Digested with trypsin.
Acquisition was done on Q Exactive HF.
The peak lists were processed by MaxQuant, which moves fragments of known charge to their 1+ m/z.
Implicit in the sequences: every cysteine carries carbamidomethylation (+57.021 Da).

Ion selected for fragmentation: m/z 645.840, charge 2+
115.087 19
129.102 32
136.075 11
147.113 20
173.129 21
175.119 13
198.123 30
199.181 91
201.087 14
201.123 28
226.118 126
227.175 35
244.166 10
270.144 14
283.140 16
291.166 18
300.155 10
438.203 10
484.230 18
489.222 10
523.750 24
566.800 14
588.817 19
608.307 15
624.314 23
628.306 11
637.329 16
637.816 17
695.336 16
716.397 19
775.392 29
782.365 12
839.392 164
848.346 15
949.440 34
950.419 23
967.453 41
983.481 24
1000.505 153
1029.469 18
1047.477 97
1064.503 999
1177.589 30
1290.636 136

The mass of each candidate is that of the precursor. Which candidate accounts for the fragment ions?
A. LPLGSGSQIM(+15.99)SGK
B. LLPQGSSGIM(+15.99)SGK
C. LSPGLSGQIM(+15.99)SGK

B fits best. The counts of b and y ions that match are 7 for A, 13 for B and 6 for C.

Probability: 0.99
Assignments: 129.102 -> y1-H2O | 147.113 -> y1 | 198.123 -> internal PQ-CO | 199.181 -> a2 | 226.118 -> internal PQ | 227.175 -> b2 | 283.140 -> internal PQG | 291.166 -> y3 | 438.203 -> y4 | 484.230 -> y10^2+ | 523.750 -> y11-H2O^2+ | 608.307 -> y6 | 637.329 -> prec-NH3^2+ | 695.336 -> y7 | 775.392 -> y9-CH4SO | 782.365 -> y8 | 839.392 -> y9 | 949.440 -> y10-H2O | 950.419 -> y10-NH3 | 967.453 -> y10 | 983.481 -> b10-NH3 | 1000.505 -> b10 | 1047.477 -> y11-NH3 | 1064.503 -> y11 | 1177.589 -> y12